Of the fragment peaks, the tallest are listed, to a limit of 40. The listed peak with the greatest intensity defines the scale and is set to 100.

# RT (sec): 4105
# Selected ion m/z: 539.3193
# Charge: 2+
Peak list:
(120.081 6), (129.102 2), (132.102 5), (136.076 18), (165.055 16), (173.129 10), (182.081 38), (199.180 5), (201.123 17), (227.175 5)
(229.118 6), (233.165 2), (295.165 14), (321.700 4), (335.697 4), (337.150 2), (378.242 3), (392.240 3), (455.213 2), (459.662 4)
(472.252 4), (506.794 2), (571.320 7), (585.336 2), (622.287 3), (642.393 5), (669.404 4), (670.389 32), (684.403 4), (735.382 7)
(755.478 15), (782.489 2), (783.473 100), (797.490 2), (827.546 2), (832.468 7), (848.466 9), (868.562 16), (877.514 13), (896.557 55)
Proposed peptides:
1. TVDRVVLLY (99%)
Molecular formula: C50H84N12O14; Precursor mass error: +1.0 ppm; Share of listed intensity explained: 78%; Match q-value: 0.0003; Protein: Intraflagellar transport protein 172 homolog (IFT172, Q9UG01); Protein positions: 35-43; Observed mass: 1076.624 Da
Peaks accounted for:
immonium Y: 136.076
a2: 173.129
y1: 182.081
LL-CO internal: 199.180
b2: 201.123
LL internal: 227.175
y2: 295.165
b6 2+: 335.697
b7 2+: 392.240
b4: 472.252
b5: 571.320
a6: 642.393
b6: 670.389
a7: 755.478
b7: 783.473
a8: 868.562
y7: 877.514
b8: 896.557

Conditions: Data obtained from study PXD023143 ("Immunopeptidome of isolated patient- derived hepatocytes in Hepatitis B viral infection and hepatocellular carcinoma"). This one is from Homo sapiens. Recorded for this sample: extract: HLA-I bound peptides (immunoprecipitation). The peptides were measured without protease digestion. Setup: Orbitrap Fusion Lumos, HCD.